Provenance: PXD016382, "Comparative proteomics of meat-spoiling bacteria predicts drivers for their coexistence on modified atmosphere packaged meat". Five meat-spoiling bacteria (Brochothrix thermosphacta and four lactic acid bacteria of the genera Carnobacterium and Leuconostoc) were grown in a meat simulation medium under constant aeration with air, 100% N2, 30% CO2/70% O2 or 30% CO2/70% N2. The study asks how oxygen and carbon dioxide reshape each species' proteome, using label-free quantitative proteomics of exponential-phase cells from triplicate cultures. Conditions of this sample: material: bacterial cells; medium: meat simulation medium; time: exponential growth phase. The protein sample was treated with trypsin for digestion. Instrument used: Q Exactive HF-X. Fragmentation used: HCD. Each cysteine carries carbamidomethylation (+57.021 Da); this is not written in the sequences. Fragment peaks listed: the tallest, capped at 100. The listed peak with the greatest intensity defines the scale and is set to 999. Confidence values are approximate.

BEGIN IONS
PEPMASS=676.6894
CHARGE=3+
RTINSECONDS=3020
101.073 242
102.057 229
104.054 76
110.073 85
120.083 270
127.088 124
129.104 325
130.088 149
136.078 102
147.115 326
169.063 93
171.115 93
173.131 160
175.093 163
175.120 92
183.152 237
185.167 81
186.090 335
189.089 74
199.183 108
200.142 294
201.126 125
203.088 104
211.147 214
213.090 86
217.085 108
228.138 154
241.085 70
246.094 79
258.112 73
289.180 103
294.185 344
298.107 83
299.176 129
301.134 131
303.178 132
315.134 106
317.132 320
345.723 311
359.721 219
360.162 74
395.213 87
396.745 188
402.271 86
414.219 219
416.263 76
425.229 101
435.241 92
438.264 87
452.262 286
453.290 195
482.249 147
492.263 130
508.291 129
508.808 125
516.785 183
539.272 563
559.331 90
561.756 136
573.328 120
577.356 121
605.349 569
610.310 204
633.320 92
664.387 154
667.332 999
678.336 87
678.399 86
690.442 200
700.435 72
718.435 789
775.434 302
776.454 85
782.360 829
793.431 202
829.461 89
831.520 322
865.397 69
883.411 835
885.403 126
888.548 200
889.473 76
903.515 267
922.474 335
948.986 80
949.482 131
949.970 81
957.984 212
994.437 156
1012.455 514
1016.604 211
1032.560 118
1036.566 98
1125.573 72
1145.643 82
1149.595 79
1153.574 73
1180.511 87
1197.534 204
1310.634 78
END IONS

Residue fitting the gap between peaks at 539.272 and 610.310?
The separation is 71.038, consistent with alanine (A) at residue mass 71.037.

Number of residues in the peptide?
Its length is 20 residues.

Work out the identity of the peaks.
147.115  y1
294.185  y2
425.229  y3
482.249  y4
539.272  y5
610.310  y6
667.332  y7
782.360  y8
883.411  y9
1012.455  y10
1197.534  y12
957.984  y19^2
211.147  b2
605.349  b6
303.178  b6^2
718.435  b7
359.721  b7^2
831.520  b8
416.263  b8^2
888.548  b9
1016.604  b10
508.808  b10^2
1145.643  b11
573.328  b11^2
129.104  y1-H2O
130.088  y1-NH3
865.397  y9-H2O
994.437  y10-H2O
561.756  y11-H2O^2
1180.511  y12-NH3
948.986  y19-H2O^2
183.152  a2
577.356  a6
690.442  a7
171.115  GI internal
173.131  LS-CO internal
186.090  GQ internal
189.089  TN[Deamidated]-CO internal
201.126  LS internal
217.085  TN[Deamidated] internal
246.094  GGM internal
258.112  QE internal
299.176  LGQ internal
315.134  GQE internal
317.132  AGGM internal
435.241  PLSH internal
492.263  PLSHG internal
101.073  imm(Q)
102.057  imm(E)
104.054  imm(M)
110.073  imm(H)
120.083  imm(F)
949.482  y19-H2O^2 iso1

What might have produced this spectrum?
IPLSHGILGQETN[Deamidated]GAGGMFK
Certainty: firm

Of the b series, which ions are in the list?
b2, b6, b7, b8, b9, b10 and b11.

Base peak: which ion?
The ion at m/z 667.332 is y7, corresponding to the last 7 residues (GAGGMFK), charge 1+.

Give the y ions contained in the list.
y1, y2, y3, y4, y5, y6, y7, y8, y9, y10, y12 and y19.